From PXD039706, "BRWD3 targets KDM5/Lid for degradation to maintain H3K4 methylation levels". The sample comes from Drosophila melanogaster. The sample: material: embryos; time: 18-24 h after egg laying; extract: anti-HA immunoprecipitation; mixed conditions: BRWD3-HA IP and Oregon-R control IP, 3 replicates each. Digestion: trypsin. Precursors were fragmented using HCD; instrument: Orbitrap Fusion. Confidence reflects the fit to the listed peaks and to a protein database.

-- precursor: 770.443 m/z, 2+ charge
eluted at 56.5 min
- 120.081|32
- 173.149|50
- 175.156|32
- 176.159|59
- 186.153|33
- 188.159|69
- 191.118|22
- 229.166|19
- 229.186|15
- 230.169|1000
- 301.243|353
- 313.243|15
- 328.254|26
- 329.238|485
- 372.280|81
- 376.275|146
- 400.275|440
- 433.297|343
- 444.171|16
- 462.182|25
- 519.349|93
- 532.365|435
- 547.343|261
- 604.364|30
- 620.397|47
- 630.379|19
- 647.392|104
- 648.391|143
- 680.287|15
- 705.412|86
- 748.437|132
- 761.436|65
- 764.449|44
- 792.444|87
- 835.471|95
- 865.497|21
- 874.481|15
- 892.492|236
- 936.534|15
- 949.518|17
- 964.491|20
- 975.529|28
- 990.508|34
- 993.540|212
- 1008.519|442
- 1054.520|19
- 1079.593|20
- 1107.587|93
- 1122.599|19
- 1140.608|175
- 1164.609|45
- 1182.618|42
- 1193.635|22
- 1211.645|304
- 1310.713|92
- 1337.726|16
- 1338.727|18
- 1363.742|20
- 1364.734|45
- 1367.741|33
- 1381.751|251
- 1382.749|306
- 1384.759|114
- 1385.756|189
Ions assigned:
y1: 376.275
y2: 433.297
y3: 532.365
y4: 647.392
y5: 748.437
y6: 835.471
y7: 892.492
y8: 993.540
y9: 1140.608
y10: 1211.645
b1: 329.238
b2: 400.275
b3: 547.343
b4: 648.391
b5: 705.412
b6: 792.444
b8: 1008.519
b9: 1107.587
b10: 1164.609
y7-18: 874.481
y8-18: 975.529
y9-18: 1122.599
y10-18: 1193.635
b4-18: 630.379
b8-18: 990.508
a1: 301.243
a2: 372.280
a3: 519.349
a4: 620.397
a6: 764.449
a9: 1079.593
precursor-18^2: 761.436
F immonium: 120.081
cleaved tag: 230.169
Proposed sequence: [TMT6plex]-VAFTGSTDVGK[TMT6plex]
P(correct): 99%
Molecular formula: C63[13C]8H116N14[15N]2O21; Monoisotopic mass: 1538.8710 Da; Share of listed intensity explained: 79%; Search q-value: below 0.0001; Order not fixed by the main ion series: none